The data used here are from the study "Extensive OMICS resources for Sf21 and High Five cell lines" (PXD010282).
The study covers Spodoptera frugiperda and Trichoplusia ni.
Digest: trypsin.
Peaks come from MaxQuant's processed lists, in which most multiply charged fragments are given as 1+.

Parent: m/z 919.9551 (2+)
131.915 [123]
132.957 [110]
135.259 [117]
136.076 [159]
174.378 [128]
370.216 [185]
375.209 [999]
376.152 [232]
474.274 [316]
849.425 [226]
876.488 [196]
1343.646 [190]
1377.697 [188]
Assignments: 375.209 [y3] | 474.274 [y4] | 376.152 [PYD internal] | 849.425 [y7] | 1377.697 [y12] | 136.076 [Imm-Y]
Matches:
  MASTAVQTSLPYDVPMK, fairly high
Modifications: none | Chemical formula: C80H131N19O26S2 | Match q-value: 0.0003 | Observed mass: 1837.896 Da | Order taken from the database: M1-A5, V6-L10, P11-D13, P15-K17